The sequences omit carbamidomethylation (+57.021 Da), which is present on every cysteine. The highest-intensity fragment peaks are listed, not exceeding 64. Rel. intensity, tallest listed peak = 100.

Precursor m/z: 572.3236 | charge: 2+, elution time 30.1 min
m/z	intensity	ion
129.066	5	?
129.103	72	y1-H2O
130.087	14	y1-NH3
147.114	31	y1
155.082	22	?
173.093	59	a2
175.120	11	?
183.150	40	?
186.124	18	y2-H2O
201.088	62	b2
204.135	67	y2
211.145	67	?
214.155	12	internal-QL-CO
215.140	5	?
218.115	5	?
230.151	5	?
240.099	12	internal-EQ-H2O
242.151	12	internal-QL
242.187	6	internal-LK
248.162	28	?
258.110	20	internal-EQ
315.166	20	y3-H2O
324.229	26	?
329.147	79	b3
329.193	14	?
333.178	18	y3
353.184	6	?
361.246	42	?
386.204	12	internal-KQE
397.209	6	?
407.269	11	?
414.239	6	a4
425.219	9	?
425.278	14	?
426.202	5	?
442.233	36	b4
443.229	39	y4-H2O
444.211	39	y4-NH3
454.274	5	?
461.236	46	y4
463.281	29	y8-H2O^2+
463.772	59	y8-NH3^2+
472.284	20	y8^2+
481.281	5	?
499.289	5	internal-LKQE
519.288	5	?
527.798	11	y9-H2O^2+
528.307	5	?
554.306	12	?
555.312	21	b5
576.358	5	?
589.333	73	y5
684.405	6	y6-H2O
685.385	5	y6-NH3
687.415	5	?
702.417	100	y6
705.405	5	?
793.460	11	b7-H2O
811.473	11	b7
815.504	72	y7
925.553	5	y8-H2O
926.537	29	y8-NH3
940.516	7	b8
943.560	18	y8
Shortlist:
- AEQLLKQEGK: very strong
Chemical formula: C49H86N14O17; Monoisotopic mass: 1142.6295 Da; Precursor error: +2.7 ppm; Matched intensity: 76%; Bond coverage: 8 of 9; Protein: Tyrosine-protein kinase BTK (BTK, Q06187); Location: 291-300; Precursor neutral mass: 1142.633 Da

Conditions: The sample under study is from Homo sapiens. Fragmentation method: HCD.